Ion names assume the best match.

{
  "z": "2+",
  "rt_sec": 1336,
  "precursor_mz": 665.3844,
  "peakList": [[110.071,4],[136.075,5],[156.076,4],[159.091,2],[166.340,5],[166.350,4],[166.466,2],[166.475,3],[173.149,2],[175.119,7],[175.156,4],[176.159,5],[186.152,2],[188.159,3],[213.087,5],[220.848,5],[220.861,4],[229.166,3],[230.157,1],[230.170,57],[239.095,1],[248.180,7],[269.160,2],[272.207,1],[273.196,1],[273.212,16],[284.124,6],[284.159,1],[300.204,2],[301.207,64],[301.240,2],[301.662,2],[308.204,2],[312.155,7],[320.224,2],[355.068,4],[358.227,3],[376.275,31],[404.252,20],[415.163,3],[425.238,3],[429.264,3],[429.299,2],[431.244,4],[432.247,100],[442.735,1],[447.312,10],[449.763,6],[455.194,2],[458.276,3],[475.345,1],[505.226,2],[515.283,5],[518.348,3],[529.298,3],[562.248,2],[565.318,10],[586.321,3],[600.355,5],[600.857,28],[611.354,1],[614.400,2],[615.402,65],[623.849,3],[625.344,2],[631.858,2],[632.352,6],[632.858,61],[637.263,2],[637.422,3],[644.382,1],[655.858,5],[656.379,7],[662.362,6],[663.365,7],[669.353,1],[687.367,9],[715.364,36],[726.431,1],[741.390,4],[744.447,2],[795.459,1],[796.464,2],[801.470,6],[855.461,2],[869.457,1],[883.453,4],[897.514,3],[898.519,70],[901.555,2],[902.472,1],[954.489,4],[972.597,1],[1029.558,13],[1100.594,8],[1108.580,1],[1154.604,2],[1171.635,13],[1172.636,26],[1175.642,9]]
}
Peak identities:
ion	m/z
tag ion	230.170
a1	273.212
int PGE	284.124
b1	301.207
y4++	308.204
y1	376.275
a2	404.252
int MPGE	415.163
y2-H2O	429.299
b2	432.247
y2	447.312
y7++	449.763
y8++	515.283
y3	518.348
b3	529.298
b4	586.321
y4	615.402
precursor-H2O++	656.379
a5	687.367
b5	715.364
y5-H2O	726.431
y5	744.447
y6	801.470
a7	855.461
b7	883.453
y7	898.519
b8	954.489
y8	1029.558
Proposed sequence: [+229.1629]-AMPGEPAAK[+229.1629]
Certainty: almost certain, 99%
Theoretical neutral mass: 1328.7528 Da
Error: +1.1 ppm
Intensity explained: 61%
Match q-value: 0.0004
Source protein: Probable periplasmic serine endoprotease DegP-like (DQK91_11640, A0A6P1ZI47)
Protein positions: 297-305
Organism: Oceanidesulfovibrio marinus
Cleavage: one end was not made by the enzyme
Stretches of unproven order: none

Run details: Biological source: Oceanidesulfovibrio marinus. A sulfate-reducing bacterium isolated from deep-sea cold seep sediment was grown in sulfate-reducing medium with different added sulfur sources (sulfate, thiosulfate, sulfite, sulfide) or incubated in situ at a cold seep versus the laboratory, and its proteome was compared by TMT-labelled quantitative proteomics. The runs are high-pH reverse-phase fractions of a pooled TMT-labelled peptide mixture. Experimental condition: run type: fraction series; strain: CS1; material: cells. Digestion enzyme: trypsin. Spectra were recorded on Q Exactive Plus using HCD fragmentation.